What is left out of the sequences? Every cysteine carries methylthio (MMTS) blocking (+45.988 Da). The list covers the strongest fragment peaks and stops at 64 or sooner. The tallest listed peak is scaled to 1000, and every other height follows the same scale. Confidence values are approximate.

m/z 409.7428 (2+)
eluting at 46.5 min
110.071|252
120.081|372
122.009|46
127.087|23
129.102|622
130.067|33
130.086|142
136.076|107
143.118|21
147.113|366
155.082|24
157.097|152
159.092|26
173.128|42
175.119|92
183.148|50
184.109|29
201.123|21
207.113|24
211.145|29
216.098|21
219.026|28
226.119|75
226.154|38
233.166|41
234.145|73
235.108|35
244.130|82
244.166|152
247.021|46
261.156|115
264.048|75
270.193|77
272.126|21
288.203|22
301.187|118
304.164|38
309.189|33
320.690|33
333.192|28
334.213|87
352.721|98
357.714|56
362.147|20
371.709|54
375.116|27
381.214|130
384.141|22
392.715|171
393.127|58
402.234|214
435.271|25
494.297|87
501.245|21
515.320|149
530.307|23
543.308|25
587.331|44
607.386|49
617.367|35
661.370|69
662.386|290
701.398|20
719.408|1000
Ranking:
1. VGFITGPK - 99%
Modifications: none; Formula: C39H63N9O10; Precursor mass error: +1.5 ppm; Share of listed intensity explained: 58%; Cleavages seen: 7 of 7; Source protein: Kynurenine/alpha-aminoadipate aminotransferase, mitochondrial (Aadat, Q64602); Residues: 271-278; Organism: Rattus norvegicus; Neutral mass: 817.471 Da; Order taken from the database: none
Ions assigned:
* 120.081 = immonium F
* 127.087 = internal GP-CO
* 129.102 = a2
* 130.086 = y1-NH3
* 147.113 = y1
* 155.082 = internal GP
* 157.097 = b2
* 226.154 = y2-H2O
* 244.166 = y2
* 301.187 = y3
* 304.164 = b3
* 402.234 = y4
* 515.320 = y5
* 662.386 = y6
* 701.398 = y7-H2O
* 719.408 = y7

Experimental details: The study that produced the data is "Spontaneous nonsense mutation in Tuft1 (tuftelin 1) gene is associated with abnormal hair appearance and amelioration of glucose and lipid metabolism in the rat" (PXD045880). The sample was prepared from Rattus norvegicus. Recorded for this sample: strain: BXH6 recombinant inbred; material: liver; genotype: wild type. Proteolytic enzyme: trypsin. Instrument: Orbitrap Exploris 480 (fragmentation by HCD).